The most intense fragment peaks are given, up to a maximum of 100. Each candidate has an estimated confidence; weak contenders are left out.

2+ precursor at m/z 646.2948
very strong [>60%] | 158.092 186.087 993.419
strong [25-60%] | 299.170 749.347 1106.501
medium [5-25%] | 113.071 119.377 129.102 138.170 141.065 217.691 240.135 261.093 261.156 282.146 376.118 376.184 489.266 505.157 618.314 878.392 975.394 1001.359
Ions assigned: {"993.42": "y8", "186.09": "b2", "158.09": "a2", "1106.50": "y9", "299.17": "b3", "749.35": "y6", "376.18": "y3", "261.16": "y2", "878.39": "y7", "489.27": "y4", "618.31": "y5", "505.16": "int(DEME)", "129.10": "y1-H2O", "282.15": "b3-NH3", "376.12": "int(DEM)"}
Proposed peptides:
* NAIDEMELDNK [0.99]
Modifications: none; Mass error: -0.9 ppm; Matched intensity: 87%; Cleavages seen: 8 of 10; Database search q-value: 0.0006; Measured neutral mass: 1290.575 Da

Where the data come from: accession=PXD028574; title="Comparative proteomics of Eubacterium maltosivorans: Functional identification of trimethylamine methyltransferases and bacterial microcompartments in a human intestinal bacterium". The sample was obtained from Eubacterium maltosivorans. Conditions of this sample: material: cells; medium: basal medium with 2.5 g/L peptone and 2.5 g/L yeast extract; treatment: carnitine; dose: 20 mM; time: late exponential phase. Digested with trypsin. The instrument was Orbitrap Exploris 480, and the fragmentation method was HCD.